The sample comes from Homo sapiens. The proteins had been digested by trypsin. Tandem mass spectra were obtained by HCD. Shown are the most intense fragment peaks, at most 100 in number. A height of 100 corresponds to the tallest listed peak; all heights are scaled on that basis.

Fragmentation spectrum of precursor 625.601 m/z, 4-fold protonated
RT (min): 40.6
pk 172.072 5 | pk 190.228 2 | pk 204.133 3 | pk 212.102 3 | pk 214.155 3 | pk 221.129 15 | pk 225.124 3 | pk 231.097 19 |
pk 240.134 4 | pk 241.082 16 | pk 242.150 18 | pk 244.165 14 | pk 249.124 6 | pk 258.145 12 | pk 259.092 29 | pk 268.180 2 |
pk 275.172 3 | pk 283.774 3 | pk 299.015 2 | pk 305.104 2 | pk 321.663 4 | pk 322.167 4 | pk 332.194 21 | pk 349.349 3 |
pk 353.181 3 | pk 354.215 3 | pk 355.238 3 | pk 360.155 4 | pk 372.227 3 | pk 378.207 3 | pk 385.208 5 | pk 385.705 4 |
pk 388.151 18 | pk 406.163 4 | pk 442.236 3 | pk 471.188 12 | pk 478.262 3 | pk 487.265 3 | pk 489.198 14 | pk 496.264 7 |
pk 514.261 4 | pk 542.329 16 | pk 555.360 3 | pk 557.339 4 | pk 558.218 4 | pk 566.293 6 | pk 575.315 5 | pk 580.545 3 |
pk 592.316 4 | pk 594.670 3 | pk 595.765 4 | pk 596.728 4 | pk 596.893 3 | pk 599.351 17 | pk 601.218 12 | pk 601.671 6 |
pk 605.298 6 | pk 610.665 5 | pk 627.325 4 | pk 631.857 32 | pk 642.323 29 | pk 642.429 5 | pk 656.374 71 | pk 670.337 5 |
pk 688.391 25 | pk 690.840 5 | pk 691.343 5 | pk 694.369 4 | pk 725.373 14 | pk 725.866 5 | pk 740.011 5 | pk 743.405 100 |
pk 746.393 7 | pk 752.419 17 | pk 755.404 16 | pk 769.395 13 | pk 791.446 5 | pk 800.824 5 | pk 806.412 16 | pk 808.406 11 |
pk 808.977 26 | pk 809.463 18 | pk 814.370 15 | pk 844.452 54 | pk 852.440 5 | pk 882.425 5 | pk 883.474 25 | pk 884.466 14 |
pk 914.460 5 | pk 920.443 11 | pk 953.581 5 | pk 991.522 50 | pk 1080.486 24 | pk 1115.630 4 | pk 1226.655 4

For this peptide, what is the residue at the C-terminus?
Lysine (K)

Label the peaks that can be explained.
{"b2-NH3": 240.134, "y4-NH3^2": 242.150, "y2": 244.165, "b4-NH3^2": 249.124, "b5^2": 321.663, "y3-H2O": 354.215, "y3": 372.227, "b6^2": 378.207, "b7^2": 442.236, "b4": 514.261, "y5": 557.339, "y10^2": 575.315, "y11^2": 631.857, "b5": 642.323, "y12^2": 688.391, "y13^2": 752.419, "b6": 755.404, "y14^2": 808.977, "b7": 883.474, "b17-H2O^2": 991.522}

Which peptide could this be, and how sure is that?
KQQEQLQLQLLQQQHAGKQPK, 99%

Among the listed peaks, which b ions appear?
b4, b5, b6 and b7.

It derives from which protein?
Forkhead box protein P1 (FOXP1, Q9H334), residues 149 to 169.